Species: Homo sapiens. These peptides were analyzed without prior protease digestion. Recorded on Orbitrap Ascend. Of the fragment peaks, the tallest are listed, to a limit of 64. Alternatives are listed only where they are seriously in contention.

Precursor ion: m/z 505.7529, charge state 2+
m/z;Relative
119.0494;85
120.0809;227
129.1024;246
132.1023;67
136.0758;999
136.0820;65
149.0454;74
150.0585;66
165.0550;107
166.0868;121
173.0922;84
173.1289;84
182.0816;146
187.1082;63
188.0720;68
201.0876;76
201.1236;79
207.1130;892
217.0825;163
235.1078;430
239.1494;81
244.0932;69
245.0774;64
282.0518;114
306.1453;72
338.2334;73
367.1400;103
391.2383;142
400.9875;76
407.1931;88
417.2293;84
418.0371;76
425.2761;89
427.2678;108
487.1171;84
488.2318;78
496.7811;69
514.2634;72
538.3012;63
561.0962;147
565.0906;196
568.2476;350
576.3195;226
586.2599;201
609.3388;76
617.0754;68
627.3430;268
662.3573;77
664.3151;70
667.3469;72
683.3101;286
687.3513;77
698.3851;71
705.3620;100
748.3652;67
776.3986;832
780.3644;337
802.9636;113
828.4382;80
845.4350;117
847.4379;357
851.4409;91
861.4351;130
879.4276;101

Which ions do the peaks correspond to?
[(136.08, "imm Y"), (207.11, "a2+"), (776.40, "y7+"), (235.11, "b2+"), (847.44, "y8+"), (576.32, "y5+"), (391.24, "y3+"), (427.27, "int. GQKL"), (705.36, "y6+"), (173.09, "int. AE-CO"), (687.35, "y6-H2O+"), (201.09, "int. AE"), (306.15, "b3+"), (748.37, "b7+"), (150.06, "y1+")]

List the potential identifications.
YAAEGQKLM - confident, 99%

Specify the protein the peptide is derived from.
Cullin-4B (CUL4B, Q13620), residues 397 to 405.

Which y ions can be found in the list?
y1, y3, y5, y6, y7 and y8.

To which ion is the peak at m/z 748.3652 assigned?
That peak, m/z 748.3652, is b7+: the first 7 residues (YAAEGQK), charge 1+.

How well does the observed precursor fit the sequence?
The calculated value is m/z 505.7524, and the resulting error is +1.0 ppm.